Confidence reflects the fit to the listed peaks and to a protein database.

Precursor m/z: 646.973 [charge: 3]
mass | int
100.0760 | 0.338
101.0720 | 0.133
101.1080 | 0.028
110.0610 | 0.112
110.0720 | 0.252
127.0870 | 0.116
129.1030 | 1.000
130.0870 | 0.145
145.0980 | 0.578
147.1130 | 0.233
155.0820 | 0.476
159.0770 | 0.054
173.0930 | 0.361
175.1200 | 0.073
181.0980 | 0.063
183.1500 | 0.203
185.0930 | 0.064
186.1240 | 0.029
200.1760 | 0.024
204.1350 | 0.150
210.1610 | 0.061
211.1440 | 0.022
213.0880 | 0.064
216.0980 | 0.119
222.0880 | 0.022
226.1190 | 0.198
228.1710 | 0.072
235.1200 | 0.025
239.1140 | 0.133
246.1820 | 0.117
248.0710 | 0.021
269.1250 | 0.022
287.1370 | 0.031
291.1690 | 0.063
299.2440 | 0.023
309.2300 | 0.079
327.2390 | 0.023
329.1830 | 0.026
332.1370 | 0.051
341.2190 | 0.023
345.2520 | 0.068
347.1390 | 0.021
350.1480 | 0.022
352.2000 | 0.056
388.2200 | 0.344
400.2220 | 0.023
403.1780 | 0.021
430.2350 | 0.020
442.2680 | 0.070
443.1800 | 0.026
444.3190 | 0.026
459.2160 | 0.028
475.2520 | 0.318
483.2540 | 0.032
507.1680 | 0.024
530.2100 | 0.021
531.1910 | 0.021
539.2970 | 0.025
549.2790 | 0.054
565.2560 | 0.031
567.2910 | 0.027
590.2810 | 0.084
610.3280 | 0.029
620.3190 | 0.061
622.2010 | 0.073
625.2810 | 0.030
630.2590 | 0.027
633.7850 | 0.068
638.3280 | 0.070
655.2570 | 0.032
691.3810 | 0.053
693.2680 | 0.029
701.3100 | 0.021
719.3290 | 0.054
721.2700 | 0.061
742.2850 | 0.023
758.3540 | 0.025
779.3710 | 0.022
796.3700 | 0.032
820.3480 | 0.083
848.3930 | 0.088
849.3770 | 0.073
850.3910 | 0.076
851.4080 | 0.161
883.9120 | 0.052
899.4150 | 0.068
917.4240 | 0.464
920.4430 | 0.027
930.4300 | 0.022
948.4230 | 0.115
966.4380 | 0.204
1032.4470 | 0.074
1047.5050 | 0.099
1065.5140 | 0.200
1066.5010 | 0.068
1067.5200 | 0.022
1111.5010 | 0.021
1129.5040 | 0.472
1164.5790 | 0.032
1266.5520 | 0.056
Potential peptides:
* ATASQLTHPDPTEDSPSGK, secure, 99%
Calculated mass: 1937.8967 Da
Matched intensity: 66%
Backbone bonds with an ion: 14 of 18
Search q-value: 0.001
Protein: Acetylornithine aminotransferase, mitochondrial (arg-8, Q9P3I3)
Location: 37-55
Neutral mass: 1937.897 Da
Termini: one end was not made by the enzyme
Matched peaks:
ion	m/z
y1-H2O	129.1030
a2	145.0980
b2-H2O	155.0820
y11	1129.5040
y9	917.4240
b2	173.0930
y4	388.2200
y5	475.2520
imm H	110.0720
y1	147.1130
b3-H2O	226.1190
y2	204.1350
y1-NH3	130.0870
int(TH)	239.1140
imm Q	101.0720
int(SQ)	216.0980
y16++	848.3930
y6	590.2810
y10	1032.4470
y9-H2O	899.4150
y12++	633.7850
int(PD)	213.0880
int(SP)	185.0930
y3	291.1690
int(LTH)	352.2000
y12	1266.5520
int(AS)	159.0770
y7	719.3290
y17++	883.9120
y15-NH3++	796.3700
int(PDPTED)	655.2570
int(ASQ)	287.1370
y11++	565.2560
y12-NH3++	625.2810
y2-H2O	186.1240
imm K	101.1080
b5	459.2160
int(SQL)	329.1830
int(DPTE)	443.1800
int(HP)	235.1200
int(ASQL)	400.2220
int(ASQ-H2O)	269.1250
int(HPD)	350.1480
y7-H2O	701.3100
int(PTEDS)	530.2100
y11-H2O	1111.5010

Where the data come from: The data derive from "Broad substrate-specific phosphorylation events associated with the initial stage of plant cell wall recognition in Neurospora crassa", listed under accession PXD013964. Taxonomy: Neurospora crassa. Enzyme used for proteolysis: trypsin. The experiment used Q Exactive as its mass spectrometer.